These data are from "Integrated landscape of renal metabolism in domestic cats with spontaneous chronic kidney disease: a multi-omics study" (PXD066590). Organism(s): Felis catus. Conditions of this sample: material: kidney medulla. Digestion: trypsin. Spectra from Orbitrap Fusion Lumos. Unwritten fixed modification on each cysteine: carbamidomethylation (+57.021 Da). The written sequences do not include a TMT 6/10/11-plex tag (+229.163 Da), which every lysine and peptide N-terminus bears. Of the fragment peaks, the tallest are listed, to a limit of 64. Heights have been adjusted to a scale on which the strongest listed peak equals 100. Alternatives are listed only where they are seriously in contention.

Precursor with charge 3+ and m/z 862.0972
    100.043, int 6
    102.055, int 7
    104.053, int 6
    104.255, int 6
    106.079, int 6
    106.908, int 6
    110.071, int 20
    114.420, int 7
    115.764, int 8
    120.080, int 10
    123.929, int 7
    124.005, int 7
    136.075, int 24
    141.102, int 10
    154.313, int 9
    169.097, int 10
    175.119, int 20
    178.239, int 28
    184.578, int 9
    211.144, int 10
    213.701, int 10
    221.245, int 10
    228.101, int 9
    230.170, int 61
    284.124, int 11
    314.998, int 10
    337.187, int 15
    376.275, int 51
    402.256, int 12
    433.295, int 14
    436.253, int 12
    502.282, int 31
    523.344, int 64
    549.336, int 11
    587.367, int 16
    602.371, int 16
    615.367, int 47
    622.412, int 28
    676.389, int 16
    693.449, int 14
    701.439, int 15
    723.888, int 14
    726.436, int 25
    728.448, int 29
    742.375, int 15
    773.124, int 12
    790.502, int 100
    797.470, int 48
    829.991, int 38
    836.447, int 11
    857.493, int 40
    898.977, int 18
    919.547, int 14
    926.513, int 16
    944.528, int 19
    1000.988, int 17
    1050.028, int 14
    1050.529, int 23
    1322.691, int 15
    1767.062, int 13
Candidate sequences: {"ANSILESCNMDSNEPAVFK": "99%"}
Formula: C104[13C]8H180N26[15N]2O37S2 | Theoretical neutral mass: 2583.2715 Da | Share of listed intensity explained: 47% | Bonds covered: 11 of 18 | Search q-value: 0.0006
Annotated peaks:
    100.043, int 6 (?)
    102.055, int 7 (imm. E)
    104.053, int 6 (imm. M)
    104.255, int 6 (?)
    106.079, int 6 (?)
    106.908, int 6 (?)
    110.071, int 20 (?)
    114.420, int 7 (?)
    115.764, int 8 (?)
    120.080, int 10 (imm. F)
    123.929, int 7 (?)
    124.005, int 7 (?)
    136.075, int 24 (?)
    141.102, int 10 (?)
    154.313, int 9 (?)
    169.097, int 10 (?)
    175.119, int 20 (?)
    178.239, int 28 (?)
    184.578, int 9 (?)
    211.144, int 10 (?)
    213.701, int 10 (?)
    221.245, int 10 (?)
    228.101, int 9 (?)
    230.170, int 61 (whole tag)
    284.124, int 11 (?)
    314.998, int 10 (?)
    337.187, int 15 (?)
    376.275, int 51 (y1)
    402.256, int 12 (?)
    433.295, int 14 (?)
    436.253, int 12 (?)
    502.282, int 31 (b3)
    523.344, int 64 (y2)
    549.336, int 11 (?)
    587.367, int 16 (a4)
    602.371, int 16 (?)
    615.367, int 47 (b4)
    622.412, int 28 (y3)
    676.389, int 16 (?)
    693.449, int 14 (y4)
    701.439, int 15 (?)
    723.888, int 14 (?)
    726.436, int 25 (?)
    728.448, int 29 (b5)
    742.375, int 15 (?)
    773.124, int 12 (?)
    790.502, int 100 (y5)
    797.470, int 48 (?)
    829.991, int 38 (?)
    836.447, int 11 (?)
    857.493, int 40 (b6)
    898.977, int 18 (?)
    919.547, int 14 (y6)
    926.513, int 16 (b7-H2O)
    944.528, int 19 (b7)
    1000.988, int 17 (?)
    1050.028, int 14 (?)
    1050.529, int 23 (?)
    1322.691, int 15 (?)
    1767.062, int 13 (?)